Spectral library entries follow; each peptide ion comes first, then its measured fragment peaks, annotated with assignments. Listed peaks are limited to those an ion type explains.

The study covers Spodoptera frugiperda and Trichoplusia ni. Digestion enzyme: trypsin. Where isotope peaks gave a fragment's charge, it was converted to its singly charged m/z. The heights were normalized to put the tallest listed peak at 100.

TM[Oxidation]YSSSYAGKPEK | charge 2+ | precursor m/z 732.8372
129.102 39 y1-H2O
130.086 7 y1-NH3
136.076 31 Imm-Y
147.113 16 y1
185.092 28 b2-CH4SO
186.124 24 int(GK)
199.108 6 int(PE-CO)
223.108 6 int(YS-CO)
227.103 17 int(PE)
231.080 7 b2-H2O
249.090 100 b2
251.104 10 int(YS)
257.161 14 int(AGK)
258.143 6 y2-H2O
276.157 7 y2
283.111 9 int(M[Oxidation]Y-CO)
304.129 3 int(SYA-H2O)
311.106 7 int(M[Oxidation]Y)
320.125 8 int(YSS-H2O)
322.139 5 int(SYA)
338.135 7 int(YSS)
348.155 11 b3-CH4SO
355.197 8 y3-H2O
373.208 76 y3
379.162 4 int(SYAG)
394.144 5 b3-H2O
409.172 7 int(SSYA)
412.154 18 b3
420.227 5 int(YAGK)
425.167 3 int(YSSS)
481.176 5 b4-H2O
499.185 5 b4
501.305 8 y4
558.325 20 y5
608.796 3 y11(2+)
629.362 17 y6
792.424 12 y7
879.456 15 y8
966.489 24 y9
1035.513 2 y10-H2O
1053.520 36 y10
1198.573 6 y11-H2O
1216.584 47 y11
1299.621 4 y12-CH4SO
1363.629 5 y12
Match confidence: almost certain, 99%

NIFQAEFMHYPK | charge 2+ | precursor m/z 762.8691
110.071 18 Imm-H
120.081 42 Imm-F
129.102 14 y1-H2O
130.086 6 y1-NH3
136.076 26 Imm-Y
147.113 13 y1
200.139 100 a2
226.155 5 y2-H2O
228.134 31 b2
244.165 21 y2
269.105 3 int(MH)
273.137 4 int(HY-CO)
276.134 13 int(FQ)
301.129 12 int(HY)
329.145 2 int(QAE)
347.172 3 int(FQA)
357.190 2 b3-H2O
375.203 9 b3
407.228 10 y3
416.174 4 int(FMH)
432.168 4 int(MHY)
476.213 2 int(FQAE)
544.290 6 y4
551.240 2 b9-NH3(2+)
567.260 2 y9-NH3(2+)
579.236 4 int(FMHY)
675.328 4 y5
822.397 5 y6
951.440 5 y7
1022.475 11 y8
1133.506 6 y9-NH3
1150.536 2 y9
1297.598 7 y10
Match confidence: almost certain, 99%

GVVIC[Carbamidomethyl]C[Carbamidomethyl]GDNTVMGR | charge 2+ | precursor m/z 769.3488
112.087 2 Imm-R-NH3
129.102 40 a2
133.043 15 Imm-C(cam)
157.097 39 b2
157.107 2 y1-H2O
158.091 3 y1-NH3
175.119 17 y1
185.165 18 int(VI-CO)
201.123 2 int(TV)
213.160 5 int(VI)
215.114 2 y2-NH3
216.099 4 int(NT)
218.059 2 int(C[Carbamidomethyl]G)
232.141 22 y2
246.127 3 int(IC[Carbamidomethyl]-CO)
256.166 86 b3
274.123 9 int(IC[Carbamidomethyl])
321.069 7 int(C[Carbamidomethyl]C[Carbamidomethyl])
341.255 4 a4
346.152 3 y3-NH3
363.181 27 y3
369.250 6 b4
378.090 3 int(C[Carbamidomethyl]C[Carbamidomethyl]G)
416.196 6 y8-H2O(2+)
462.249 10 y4
493.116 5 int(C[Carbamidomethyl]C[Carbamidomethyl]GD)
563.297 8 y5
660.314 4 y6-NH3
677.340 37 y6
792.369 7 y7
832.364 3 y8-NH3
849.388 43 y8
992.395 5 y9-NH3
1009.418 65 y9
1151.438 8 y10-H2O
1152.424 15 y10-NH3
1169.449 100 y10
1282.534 46 y11
1381.601 6 y12
Match confidence: almost certain, 99%

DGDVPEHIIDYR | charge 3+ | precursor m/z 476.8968
110.072 100 Imm-H
136.076 16 Imm-Y
145.061 19 a2
158.092 6 y1-NH3
173.056 26 b2
175.119 21 y1
270.072 5 b3-H2O
288.083 29 b3
321.154 4 y2-NH3
338.182 100 y2
364.161 15 int(PEH)
453.206 5 y3
479.264 9 int(HIID)
566.293 17 y4
679.377 23 y5
705.354 8 int(PEHIID)
816.437 34 y6
927.464 4 y7-H2O
945.478 9 y7
1042.528 20 y8
Match confidence: almost certain, 99%

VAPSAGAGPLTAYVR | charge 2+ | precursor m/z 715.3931
136.076 7 Imm-Y
143.118 18 a2
158.091 6 y1-NH3
171.113 13 b2
175.119 71 y1
200.103 4 int(AGA)
216.098 7 int(SAG)
226.118 18 int(AGP)
238.119 45 int(APS-H2O)
256.127 29 int(APS)
274.187 6 y2
283.142 16 int(GAGP)
313.150 18 int(PSAG)
384.187 13 int(PSAGA)
508.289 14 y4
609.335 15 y5
722.416 4 y6
819.472 66 y7
859.466 4 y8-NH3
876.493 100 y8
947.529 32 y9
1004.551 84 y10
1075.590 58 y11
1162.619 56 y12
1259.673 44 y13
Match confidence: almost certain, 99%

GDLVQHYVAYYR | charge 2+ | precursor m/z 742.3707
110.072 31 Imm-H
136.076 27 Imm-Y
143.118 7 int(VA-CO)
158.092 7 y1-NH3
171.113 8 int(VA)
173.056 4 b2
175.119 37 y1
185.165 9 int(LV-CO)
213.160 4 int(LV)
228.134 6 int(VQ)
258.145 15 a3
273.135 7 int(HY-CO)
286.140 62 b3
301.131 11 int(HY)
321.156 8 y2-NH3
334.178 5 int(YVA)
338.181 7 y2
357.213 8 a4
385.209 9 b4
400.195 3 int(HYV)
429.189 4 int(QHY)
471.236 4 int(HYVA)
484.217 4 y3-NH3
501.245 7 y3
572.283 25 y4
622.333 5 a6
650.329 5 b6
671.352 36 y5
813.388 5 b7
834.414 64 y6
954.450 3 y7-NH3
971.474 100 y7
1099.532 50 y8
1198.601 10 y9
1311.676 4 y10
Match confidence: almost certain, 99%